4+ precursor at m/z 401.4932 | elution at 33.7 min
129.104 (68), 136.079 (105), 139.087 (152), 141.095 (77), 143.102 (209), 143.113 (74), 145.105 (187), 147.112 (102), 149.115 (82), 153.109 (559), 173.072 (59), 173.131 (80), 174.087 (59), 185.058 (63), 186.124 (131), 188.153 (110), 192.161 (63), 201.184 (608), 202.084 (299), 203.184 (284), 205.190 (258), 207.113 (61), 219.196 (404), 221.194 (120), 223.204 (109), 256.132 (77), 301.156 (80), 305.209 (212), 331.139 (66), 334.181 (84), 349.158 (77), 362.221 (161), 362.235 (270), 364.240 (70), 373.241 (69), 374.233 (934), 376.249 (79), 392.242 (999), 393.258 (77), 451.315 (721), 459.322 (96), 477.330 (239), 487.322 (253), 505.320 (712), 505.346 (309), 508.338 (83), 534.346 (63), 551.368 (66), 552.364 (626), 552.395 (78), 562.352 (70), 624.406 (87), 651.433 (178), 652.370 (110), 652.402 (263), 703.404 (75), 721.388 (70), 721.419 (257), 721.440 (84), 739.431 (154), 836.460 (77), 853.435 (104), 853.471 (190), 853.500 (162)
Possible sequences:
* [iTRAQ8plex]-SLFSNVVTK[iTRAQ8plex] | confident
Modifications: an iTRAQ 8-plex tag on the N-terminus and an iTRAQ 8-plex tag on K9
Formula: C59[13C]14H123N17[15N]2O20
Theoretical neutral mass: 1601.9602 Da
From protein: Bifunctional purine biosynthesis protein ATIC (ATIC, A0ABI7ZRX7)
Protein positions: 398-406
Organism: Felis catus
Order not shown by the fragments: none
Ions assigned: 392.242 -> b1+ | 451.315 -> y1+ | 477.330 -> a2+ | 487.322 -> b2-H2O+ | 505.320 -> b2+ | 534.346 -> y2-H2O+ | 552.364 -> y2+ | 624.406 -> a3+ | 651.433 -> y3+ | 652.402 -> b3+ | 721.419 -> b4-H2O+ | 739.431 -> b4+ | 836.460 -> b5-NH3+ | 853.471 -> b5+

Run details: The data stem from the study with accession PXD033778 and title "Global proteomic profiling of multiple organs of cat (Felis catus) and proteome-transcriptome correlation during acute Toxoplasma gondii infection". Organism of origin: Felis catus. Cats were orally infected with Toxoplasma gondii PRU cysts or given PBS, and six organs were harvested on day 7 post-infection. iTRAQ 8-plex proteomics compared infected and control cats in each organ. Sample conditions: time: 7 days post-infection. Protease: trypsin. Recorded on TripleTOF 5600.